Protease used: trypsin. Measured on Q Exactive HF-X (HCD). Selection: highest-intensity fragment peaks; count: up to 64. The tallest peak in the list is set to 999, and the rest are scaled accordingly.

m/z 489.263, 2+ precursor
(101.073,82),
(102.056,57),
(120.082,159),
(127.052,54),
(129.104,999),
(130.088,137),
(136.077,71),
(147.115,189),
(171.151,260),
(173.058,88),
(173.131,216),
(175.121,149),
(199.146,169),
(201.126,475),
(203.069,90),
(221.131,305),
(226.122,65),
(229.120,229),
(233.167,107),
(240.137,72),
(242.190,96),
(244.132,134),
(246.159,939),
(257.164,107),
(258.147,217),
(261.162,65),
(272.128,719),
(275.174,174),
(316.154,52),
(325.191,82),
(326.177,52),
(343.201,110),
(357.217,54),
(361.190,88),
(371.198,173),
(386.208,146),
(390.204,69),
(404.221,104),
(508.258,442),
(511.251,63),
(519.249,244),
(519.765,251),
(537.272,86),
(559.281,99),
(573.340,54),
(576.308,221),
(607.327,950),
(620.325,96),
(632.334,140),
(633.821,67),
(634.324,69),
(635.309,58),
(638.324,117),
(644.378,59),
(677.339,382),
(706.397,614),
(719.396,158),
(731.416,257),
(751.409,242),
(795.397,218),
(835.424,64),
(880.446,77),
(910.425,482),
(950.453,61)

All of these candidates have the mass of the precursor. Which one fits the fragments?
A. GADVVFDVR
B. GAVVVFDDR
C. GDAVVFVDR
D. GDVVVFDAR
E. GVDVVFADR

Choice D (GDVVVFDAR). The matched b and y ions number 1 for A, 2 for B, 2 for C, 9 for D and 7 for E.

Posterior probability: 99%
Annotated peaks: 120.082 is Imm-F; 173.058 is b2+; 175.121 is y1+; 244.132 is a3+; 246.159 is y2+; 272.128 is b3+; 343.201 is a4+; 361.190 is y3+; 371.198 is b4+; 508.258 is y4+; 607.327 is y5+; 706.397 is y6+
Probable second peptide in the scan: ISDIKDYLDEQK (3+, m/z 489.59): 147.115 is y1+; 201.126 is b2+; 275.174 is y2+; 316.154 is b3+; 404.221 is y3+; 519.249 is y4+; 632.334 is y5+; 795.397 is y6+; 910.425 is y7+